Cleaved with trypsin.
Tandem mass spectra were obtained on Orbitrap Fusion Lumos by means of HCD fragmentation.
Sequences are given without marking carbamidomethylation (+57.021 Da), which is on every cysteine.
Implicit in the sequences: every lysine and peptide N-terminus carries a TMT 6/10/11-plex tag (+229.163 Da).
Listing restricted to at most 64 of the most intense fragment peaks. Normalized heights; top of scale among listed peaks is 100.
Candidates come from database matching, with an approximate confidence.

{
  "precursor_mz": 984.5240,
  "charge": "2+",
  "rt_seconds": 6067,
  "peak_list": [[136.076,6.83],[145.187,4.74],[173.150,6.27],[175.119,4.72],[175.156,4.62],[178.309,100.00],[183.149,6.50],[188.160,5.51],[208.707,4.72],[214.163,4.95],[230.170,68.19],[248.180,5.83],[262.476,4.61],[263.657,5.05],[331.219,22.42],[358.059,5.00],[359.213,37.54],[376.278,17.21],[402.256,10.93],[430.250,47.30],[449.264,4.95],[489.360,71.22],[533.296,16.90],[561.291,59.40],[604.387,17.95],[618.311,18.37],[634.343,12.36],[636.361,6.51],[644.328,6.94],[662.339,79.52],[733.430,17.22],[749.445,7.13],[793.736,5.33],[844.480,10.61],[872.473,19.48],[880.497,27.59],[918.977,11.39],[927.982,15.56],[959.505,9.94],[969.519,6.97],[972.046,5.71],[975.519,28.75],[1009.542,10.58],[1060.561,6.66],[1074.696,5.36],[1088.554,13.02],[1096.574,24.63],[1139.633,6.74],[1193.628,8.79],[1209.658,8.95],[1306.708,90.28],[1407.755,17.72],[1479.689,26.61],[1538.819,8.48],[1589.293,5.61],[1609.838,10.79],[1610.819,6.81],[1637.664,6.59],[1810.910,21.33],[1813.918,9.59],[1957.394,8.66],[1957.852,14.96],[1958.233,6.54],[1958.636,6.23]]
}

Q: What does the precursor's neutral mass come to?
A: Result 1967.033 Da; calc: (m/z − 1.00728) × 2.

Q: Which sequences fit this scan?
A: EAMTPLSEFEDKL (prob. 99%)

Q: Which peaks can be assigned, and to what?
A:
mz,ion
1306.71,y9+
662.34,b4+
489.36,y2+
230.17,tag ion
561.29,b3+
430.25,b2+
359.21,b1+
975.52,precursor-H2O++
880.50,y5+
1479.69,b11+
1096.57,y7+
331.22,a1+
872.47,b6+
604.39,y3+
1407.76,y10+
733.43,y4+
533.30,a3+
1088.55,b8+
634.34,a4+
918.98,b12++
402.26,a2+
1609.84,y12+
844.48,a6+
1009.54,y6+
959.51,b7+
1209.66,y8+
644.33,b4-H2O+
1060.56,a8+

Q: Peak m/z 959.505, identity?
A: At m/z 959.505 the ion is b7+, which denotes the first 7 residues (EAMTPLS), charge 1+.

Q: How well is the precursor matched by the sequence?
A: Theoretical m/z 984.5236; mass error +0.4 ppm.

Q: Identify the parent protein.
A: Elongation factor 2 (LOS1, Q9ASR1), residues 831 to 843.

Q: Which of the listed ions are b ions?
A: b1, b2, b3, b4, b6, b7, b8, b11 and b12.